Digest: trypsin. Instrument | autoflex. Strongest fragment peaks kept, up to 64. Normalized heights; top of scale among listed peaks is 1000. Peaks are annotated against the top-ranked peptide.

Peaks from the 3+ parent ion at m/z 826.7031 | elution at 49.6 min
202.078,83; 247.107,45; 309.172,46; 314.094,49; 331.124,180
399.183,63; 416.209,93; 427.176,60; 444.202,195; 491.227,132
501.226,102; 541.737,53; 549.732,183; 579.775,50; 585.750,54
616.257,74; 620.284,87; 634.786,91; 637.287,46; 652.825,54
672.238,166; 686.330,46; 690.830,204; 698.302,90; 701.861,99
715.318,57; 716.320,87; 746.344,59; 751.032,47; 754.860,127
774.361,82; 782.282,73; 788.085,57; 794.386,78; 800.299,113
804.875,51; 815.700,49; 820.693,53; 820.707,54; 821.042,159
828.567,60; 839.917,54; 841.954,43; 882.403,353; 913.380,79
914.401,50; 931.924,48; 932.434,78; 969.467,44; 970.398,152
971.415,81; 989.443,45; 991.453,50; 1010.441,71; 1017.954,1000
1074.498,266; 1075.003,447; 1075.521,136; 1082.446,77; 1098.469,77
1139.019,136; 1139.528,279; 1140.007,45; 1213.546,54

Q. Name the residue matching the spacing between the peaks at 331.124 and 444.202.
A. The gap equals 113.078 and corresponds to leucine or isoleucine (L/I), which has a residue mass of 113.084.

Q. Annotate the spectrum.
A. b2 (202.078), b3-NH3 (314.094), b3 (331.124), a4 (416.209), b4-NH3 (427.176), b4 (444.202), y4 (491.227), b5 (501.226), y9^2 (549.732), b6 (616.257), y5 (672.238), b13^2 (690.830), b7-NH3 (698.302), b7 (715.318), b14-NH3^2 (746.344), b14^2 (754.860), b15-H2O^2 (774.361), y6-H2O (782.282), y6 (800.299), precursor-H2O^3 (820.707), precursor-NH3^3 (821.042), b16^2 (839.917), y15^2 (882.403), y7 (913.380), y16^2 (931.924), y8 (970.398), y17^2 (989.443), b10-NH3 (991.453), y18^2 (1017.954), y19^2 (1074.498), y19^2 isotope (1075.003), y9 (1098.469), y20^2 (1139.019), y20^2 isotope (1139.528)

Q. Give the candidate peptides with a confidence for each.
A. SNELGDVGVHC(cam)VLQGLQT(ph)PSC(cam)K 95%